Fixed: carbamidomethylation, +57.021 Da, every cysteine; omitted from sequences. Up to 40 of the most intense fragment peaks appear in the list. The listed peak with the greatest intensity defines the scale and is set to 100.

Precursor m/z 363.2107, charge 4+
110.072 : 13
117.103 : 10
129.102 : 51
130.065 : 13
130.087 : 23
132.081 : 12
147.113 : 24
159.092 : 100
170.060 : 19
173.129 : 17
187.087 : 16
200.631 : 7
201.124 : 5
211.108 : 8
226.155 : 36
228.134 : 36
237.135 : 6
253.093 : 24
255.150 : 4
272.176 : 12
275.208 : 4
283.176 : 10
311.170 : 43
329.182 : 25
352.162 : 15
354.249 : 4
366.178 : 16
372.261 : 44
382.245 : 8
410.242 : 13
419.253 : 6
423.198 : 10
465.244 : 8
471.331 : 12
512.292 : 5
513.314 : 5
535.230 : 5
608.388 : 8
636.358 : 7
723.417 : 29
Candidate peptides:
- VQTVWIDHVPKK (confidence 99%)
Modifications: none | Error: -0.2 ppm | Taxon: Sordaria macrospora | Precursor neutral mass: 1448.814 Da | Residues the ladder does not order: V1-Q2, V4-I6
Peak annotations:
110.072 → immonium H
129.102 → y1-H2O
130.087 → y1-NH3
147.113 → y1
159.092 → immonium W
173.129 → int(TV-CO)
201.124 → int(TV)
211.108 → b2-NH3
226.155 → int(PK)
228.134 → b2
237.135 → int(HV)
253.093 → int(DH)
275.208 → y2
311.170 → b3-H2O
329.182 → b3
352.162 → int(DHV)
354.249 → y3-H2O
366.178 → int(IDH)
372.261 → y3
410.242 → b4-H2O
465.244 → int(IDHV)
471.331 → y4
608.388 → y5
723.417 → y6

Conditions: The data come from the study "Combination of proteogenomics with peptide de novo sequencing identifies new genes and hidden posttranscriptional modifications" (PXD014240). Biological source: Sordaria macrospora. The protease here was trypsin.